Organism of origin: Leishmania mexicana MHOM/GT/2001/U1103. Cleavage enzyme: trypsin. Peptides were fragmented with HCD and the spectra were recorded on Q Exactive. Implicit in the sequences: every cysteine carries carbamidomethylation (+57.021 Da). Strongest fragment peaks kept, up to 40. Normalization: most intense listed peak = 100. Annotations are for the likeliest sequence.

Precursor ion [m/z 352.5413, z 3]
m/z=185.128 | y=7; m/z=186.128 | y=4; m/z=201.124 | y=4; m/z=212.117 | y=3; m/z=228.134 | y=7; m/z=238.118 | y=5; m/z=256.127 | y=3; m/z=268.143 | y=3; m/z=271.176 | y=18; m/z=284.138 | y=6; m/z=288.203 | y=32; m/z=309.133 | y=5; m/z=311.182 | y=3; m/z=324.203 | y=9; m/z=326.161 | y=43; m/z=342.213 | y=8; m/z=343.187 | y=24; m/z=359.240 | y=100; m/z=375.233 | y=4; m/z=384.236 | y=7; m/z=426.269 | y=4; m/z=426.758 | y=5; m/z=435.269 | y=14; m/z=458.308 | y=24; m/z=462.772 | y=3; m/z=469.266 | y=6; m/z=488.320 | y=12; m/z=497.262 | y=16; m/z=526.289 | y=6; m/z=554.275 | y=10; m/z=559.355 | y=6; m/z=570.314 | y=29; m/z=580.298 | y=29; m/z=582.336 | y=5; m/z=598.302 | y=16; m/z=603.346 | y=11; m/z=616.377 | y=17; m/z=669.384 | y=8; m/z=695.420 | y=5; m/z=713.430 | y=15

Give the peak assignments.
y2+ +LR at 288.203, y3+ +A at 359.240, y4+ +V at 458.308, y5+ +T at 559.355, y6+ +G at 616.377, y7+ +P at 713.430, y8++ +R at 435.269, b2+ +WR at 343.187, b4+ +PG at 497.262, y2-NH3+ at 271.176, y3-NH3+ at 342.213, y7-H2O+ at 695.420, y8-NH3++ at 426.758, b2-NH3+ at 326.161, b5-H2O+ at 580.298, a4+ at 469.266, internal AL at 185.128, internal TV at 201.124, internal PGT-H2O at 238.118, internal PGT at 256.127, internal RPG at 311.182

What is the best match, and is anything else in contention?
WRPGTVALR
Estimated probability: 99%
Other possibilities: n/a

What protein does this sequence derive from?
Histone H3 variant (LMXM_19_0630, E9AS15), residues 51 to 59.

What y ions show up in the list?
y2, y3, y4, y5, y6, y7 and y8.

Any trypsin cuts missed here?
Missed sites: 0.